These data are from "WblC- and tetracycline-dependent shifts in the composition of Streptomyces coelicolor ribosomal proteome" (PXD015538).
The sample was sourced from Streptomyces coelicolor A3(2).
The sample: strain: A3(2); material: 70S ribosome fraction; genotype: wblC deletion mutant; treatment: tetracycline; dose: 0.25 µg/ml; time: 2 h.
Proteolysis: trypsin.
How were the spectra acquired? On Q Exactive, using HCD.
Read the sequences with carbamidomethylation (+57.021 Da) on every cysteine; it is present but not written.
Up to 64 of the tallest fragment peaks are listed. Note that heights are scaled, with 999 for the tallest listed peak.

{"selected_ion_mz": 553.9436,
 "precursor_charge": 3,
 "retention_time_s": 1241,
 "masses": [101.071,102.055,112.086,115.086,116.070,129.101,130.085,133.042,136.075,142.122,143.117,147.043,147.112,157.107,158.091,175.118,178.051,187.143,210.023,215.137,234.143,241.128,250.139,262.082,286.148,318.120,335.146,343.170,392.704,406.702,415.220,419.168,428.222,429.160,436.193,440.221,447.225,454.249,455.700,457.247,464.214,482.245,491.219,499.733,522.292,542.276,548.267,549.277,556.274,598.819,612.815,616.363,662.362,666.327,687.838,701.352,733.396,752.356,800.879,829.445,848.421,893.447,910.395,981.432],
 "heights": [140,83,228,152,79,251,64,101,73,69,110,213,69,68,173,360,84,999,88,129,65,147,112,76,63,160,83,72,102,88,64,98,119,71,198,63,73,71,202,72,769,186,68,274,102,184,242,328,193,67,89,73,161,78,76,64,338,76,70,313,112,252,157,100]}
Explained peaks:
  187.143 internal LT-CO
  464.214 b8++
  175.118 y1
  733.396 y6
  549.277 y4
  499.733 b9++
  548.267 parent-NH3+++
  112.086 immonium R-NH3
  455.700 b8-NH3++
  436.193 y3
  556.274 b10++
  482.245 b4-NH3
  158.091 y1-NH3
  662.362 y5
  318.120 y2-NH3
  910.395 b8-NH3
  215.137 internal LT
  848.421 y7
  250.139 b4++
  133.042 immonium C(cam)
  981.432 b9-NH3
  419.168 y3-NH3
  612.815 b11++
  406.702 b7++
  102.055 immonium E
  335.146 y2
  666.327 b6-NH3
  752.356 y13++
  262.082 internal TC
  687.838 y12++
  343.170 b3
  429.160 internal PSED
  491.219 b9-NH3++
  157.107 y1-H2O
  440.221 internal EGRP
  286.148 b2
Best hit: REGRPSEDAILTCR
Confidence in the match: 99%
PTMs: only the fixed ones
Chemical formula: C66H114N24O24S
Calculated mass: 1658.8159 Da
Mass error: -4.1 ppm
Matched intensity: 67%
Cleavages seen: 11 of 13
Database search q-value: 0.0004
Protein match: Polyribonucleotide nucleotidyltransferase (pnp, Q8CJQ6)
Position in protein: 87-100
Protein's organism: Streptomyces coelicolor
Observed mass: 1658.809 Da
Order not shown by the fragments: P5-E7